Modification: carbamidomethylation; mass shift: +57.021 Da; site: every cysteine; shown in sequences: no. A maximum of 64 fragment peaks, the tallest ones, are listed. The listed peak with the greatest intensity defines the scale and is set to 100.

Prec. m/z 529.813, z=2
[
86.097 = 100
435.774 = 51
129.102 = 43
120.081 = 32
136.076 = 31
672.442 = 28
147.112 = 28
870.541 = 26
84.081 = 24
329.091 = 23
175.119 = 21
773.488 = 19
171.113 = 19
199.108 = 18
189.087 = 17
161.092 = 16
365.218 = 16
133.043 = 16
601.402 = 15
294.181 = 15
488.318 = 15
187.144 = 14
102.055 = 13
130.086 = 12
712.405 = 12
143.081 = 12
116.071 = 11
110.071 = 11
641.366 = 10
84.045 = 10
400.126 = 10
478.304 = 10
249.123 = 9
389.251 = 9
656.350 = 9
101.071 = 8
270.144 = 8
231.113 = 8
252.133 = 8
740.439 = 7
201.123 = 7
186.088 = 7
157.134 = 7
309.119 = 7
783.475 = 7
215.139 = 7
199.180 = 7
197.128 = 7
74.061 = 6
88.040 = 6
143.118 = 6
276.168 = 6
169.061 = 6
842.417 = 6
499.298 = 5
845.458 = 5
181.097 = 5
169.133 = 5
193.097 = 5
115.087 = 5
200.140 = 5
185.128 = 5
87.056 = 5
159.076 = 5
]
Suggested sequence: STPTALVLTR
Estimated confidence: high, 99%
Other contenders: -
PTMs: none | Matched intensity: 38% | Cleavages seen: 8 of 9 | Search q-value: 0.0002 | Measured neutral mass: 1057.611 Da | Stretches of unproven order: S1-T2
Peak identities: 86.10 = imm(L/I), 435.77 = y8++, 672.44 = y6, 870.54 = y8, 175.12 = y1, 773.49 = y7, 189.09 = b2, 161.09 = a2, 601.40 = y5, 488.32 = y4, 389.25 = y3, 270.14 = int PTA, 252.13 = int PTA-H2O, 74.06 = imm(T), 276.17 = y2

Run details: Proteolytic enzyme: trypsin.